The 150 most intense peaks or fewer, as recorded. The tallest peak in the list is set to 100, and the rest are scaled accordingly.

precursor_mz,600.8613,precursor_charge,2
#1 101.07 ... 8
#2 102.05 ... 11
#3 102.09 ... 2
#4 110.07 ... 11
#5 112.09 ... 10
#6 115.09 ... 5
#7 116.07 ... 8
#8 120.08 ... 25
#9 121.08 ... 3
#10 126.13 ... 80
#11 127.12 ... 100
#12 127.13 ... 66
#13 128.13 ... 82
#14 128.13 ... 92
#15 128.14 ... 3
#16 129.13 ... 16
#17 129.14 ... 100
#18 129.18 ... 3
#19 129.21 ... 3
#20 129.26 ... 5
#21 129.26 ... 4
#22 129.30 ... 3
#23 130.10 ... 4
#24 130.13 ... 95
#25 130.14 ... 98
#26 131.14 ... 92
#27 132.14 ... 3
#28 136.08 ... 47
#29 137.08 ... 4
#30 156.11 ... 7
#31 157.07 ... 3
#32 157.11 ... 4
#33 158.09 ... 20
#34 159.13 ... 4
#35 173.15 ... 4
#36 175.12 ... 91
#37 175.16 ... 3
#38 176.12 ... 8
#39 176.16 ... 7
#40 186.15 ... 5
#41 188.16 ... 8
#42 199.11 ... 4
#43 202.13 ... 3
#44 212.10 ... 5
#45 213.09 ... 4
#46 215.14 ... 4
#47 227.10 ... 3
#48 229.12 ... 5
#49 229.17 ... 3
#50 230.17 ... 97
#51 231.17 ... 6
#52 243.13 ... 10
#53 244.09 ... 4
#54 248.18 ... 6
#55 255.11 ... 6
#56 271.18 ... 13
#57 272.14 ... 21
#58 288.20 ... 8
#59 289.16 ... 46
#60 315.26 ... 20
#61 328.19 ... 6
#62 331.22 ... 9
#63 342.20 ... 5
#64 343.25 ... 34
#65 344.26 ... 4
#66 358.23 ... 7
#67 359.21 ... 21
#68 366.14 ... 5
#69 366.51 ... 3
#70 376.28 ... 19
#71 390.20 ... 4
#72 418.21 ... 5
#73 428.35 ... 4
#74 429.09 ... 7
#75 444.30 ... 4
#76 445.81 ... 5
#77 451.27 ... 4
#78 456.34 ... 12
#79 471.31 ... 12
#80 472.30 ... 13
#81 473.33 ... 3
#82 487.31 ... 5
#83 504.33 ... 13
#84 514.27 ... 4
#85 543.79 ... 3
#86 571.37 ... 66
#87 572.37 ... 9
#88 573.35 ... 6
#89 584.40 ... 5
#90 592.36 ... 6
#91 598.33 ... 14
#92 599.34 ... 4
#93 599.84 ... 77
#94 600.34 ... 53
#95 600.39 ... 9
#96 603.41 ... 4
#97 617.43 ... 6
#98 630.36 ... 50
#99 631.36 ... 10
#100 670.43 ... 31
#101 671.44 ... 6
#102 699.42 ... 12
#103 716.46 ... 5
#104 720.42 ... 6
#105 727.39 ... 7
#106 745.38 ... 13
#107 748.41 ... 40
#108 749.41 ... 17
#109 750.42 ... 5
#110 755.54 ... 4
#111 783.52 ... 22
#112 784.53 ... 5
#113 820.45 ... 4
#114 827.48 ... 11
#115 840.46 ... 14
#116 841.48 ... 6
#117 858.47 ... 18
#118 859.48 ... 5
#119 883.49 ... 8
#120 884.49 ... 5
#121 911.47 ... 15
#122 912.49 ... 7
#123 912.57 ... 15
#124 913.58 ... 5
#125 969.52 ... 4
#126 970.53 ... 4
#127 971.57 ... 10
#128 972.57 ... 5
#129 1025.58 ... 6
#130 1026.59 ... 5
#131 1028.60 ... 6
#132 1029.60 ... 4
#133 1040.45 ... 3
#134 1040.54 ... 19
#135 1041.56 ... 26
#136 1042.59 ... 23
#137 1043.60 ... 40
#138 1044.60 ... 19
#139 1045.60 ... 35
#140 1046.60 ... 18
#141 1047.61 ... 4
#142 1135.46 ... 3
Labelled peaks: E immonium 102.05; R-17 immonium 112.09; reporter ion 126.13; reporter ion 127.12; reporter ion 127.13; reporter ion 128.13; reporter ion 128.13; reporter ion 128.14; reporter ion 129.13; reporter ion 129.14; reporter ion 130.13; reporter ion 130.14; reporter ion 131.14; reporter ion 13C 132.14; y1-18 157.11; y1-17 158.09; y1 175.12; y1 13C 176.12; tag ion 230.17; tag ion 13C 231.17; y2-17 272.14; y2 289.16; a1 315.26; internal IDV 328.19; internal VLE 342.20; b1 343.25; b1 13C 344.26; y3 418.21; a2 428.35; b2 456.34; y4-17 514.27; b3 571.37; b3 13C 572.37; y5 630.36; y5 13C 631.36; b4 670.43; b4 13C 671.44; y6 745.38; b5 783.52; y7-18 840.46; y7 858.47
Rank 1: (tmt)-LIDVLENR (0.99)
Modifications: a TMT 6/10/11-plex tag on the N-terminus
Molecular formula: C50[13C]4H94N13[15N]O16
Intensity explained: 60%
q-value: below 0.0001
Species: Rattus norvegicus
Precursor neutral mass: 1199.708 Da

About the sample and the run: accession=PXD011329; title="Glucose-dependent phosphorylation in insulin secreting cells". Organism of origin: Rattus norvegicus. Recorded for this sample: strain: INS-1E; material: cell lysate; medium: Krebs-Ringer bicarbonate HEPES buffer; multiplexed conditions: high glucose 16.7 mM and low glucose 2.5 mM at 5, 30 and 60 min. The sample was digested using trypsin. Instrument of acquisition: LTQ Orbitrap Elite.